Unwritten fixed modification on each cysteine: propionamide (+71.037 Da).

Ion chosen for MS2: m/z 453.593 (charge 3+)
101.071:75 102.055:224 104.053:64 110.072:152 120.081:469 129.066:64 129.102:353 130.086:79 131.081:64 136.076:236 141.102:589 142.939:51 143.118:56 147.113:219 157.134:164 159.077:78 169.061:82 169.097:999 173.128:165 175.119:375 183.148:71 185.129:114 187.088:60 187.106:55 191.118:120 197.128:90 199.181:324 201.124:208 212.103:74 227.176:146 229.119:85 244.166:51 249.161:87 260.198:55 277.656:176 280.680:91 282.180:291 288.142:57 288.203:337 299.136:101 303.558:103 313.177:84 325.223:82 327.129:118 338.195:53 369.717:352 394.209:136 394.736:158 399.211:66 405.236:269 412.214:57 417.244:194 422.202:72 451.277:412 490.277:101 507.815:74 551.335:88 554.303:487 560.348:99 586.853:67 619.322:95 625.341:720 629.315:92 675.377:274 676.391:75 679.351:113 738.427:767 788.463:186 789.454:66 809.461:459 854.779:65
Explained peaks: 451.28 [y8^2], 129.10 [y1-H2O], 675.38 [y6], 102.06 [a1], 147.11 [y1], 788.46 [y7], 394.74 [y7^2], 327.13 [b4-H2O], 560.35 [y5], 280.68 [y5^2], 551.34 [y10^2], 169.06 [b2-H2O], 130.09 [y1-NH3], 159.08 [a2], 507.82 [y9^2], 586.85 [y11^2], 260.20 [y2], 338.20 [y6^2]
Proposed peptide: EGASILLDGRSIK
Confidence: 99%
Modified residues: none | Formula: C58H103N17O20 | Monoisotopic mass: 1357.7565 Da | Matched intensity: 21% | Bond coverage: 9 of 12 | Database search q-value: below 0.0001 | Protein: Methylmalonate-semialdehyde/malonate-semialdehyde dehydrogenase [acylating], mitochondrial (ALDH6A1, Q07536) | Location: 379-391

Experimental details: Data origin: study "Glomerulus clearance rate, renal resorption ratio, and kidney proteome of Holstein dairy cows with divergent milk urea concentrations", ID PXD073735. The sample material stems from Bos taurus. Experimental condition: strain: German Holstein; material: kidney cortex and medulla; medium: total mixed ration, 15% crude protein. Cleaved with trypsin. Run on Q Exactive HF.